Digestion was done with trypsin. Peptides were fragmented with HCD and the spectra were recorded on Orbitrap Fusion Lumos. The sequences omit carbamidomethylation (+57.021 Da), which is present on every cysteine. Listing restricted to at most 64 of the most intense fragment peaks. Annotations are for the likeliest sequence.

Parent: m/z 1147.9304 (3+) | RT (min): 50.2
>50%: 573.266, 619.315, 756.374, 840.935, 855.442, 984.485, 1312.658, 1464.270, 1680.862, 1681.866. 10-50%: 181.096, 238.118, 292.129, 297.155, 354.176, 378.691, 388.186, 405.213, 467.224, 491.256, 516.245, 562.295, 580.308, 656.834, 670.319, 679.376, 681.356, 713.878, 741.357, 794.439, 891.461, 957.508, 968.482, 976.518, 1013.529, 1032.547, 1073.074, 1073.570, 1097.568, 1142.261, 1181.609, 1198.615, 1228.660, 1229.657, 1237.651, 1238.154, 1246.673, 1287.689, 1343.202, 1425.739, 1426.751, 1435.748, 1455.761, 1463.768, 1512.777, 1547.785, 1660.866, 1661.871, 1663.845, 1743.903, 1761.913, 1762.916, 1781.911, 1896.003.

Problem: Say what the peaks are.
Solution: int YQ 292.129 | int PAQ 297.155 | int QGPA 354.176 | y_7++ 378.691 | b_3 388.186 | int LYQ 405.213 | int LSEH 467.224 | y_4 491.256 | b_4 516.245 | y_5 562.295 | b_5 573.266 | y_6 619.315 | y_12++ 656.834 | b_6 670.319 | b_7 741.357 | y_7 756.374 | y_16++ 840.935 | y_8 855.442 | y_17++ 891.461 | b_9 968.482 | y_9 984.485 | y_20++ 1073.074 | y_20++ isotope 1073.570 | y_10 1097.568 | parent-NH3+++ 1142.261 | y_11 1198.615 | b_23++ 1229.657 | y_23++ 1237.651 | y_23++ isotope 1238.154 | y_12 1312.658 | y_13 1425.739 | y_27-NH3++ 1426.751 | y_28++ 1463.768 | y_28++ isotope 1464.270 | y_14 1512.777 | b_14 1547.785 | b_15 1660.866 | b_15 isotope 1661.871 | y_16-NH3 1663.845 | y_16 1680.862 | y_16 isotope 1681.866 | b_16-H2O 1743.903 | b_16 1761.913 | b_16 isotope 1762.916 | y_17 1781.911

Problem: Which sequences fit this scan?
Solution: (-17.03)-QLYQGPAQVLSEHLLTPASINTLEVHGATNTR (near certain)

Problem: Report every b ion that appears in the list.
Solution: b3, b4, b5, b6, b7, b9, b14, b15, b16 and b23.

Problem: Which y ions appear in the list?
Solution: y4, y5, y6, y7, y8, y9, y10, y11, y12, y13, y14, y16, y17, y20, y23 and y28.

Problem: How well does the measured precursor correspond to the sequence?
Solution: m/z calculated: 1147.9302. Resulting error: +0.2 ppm.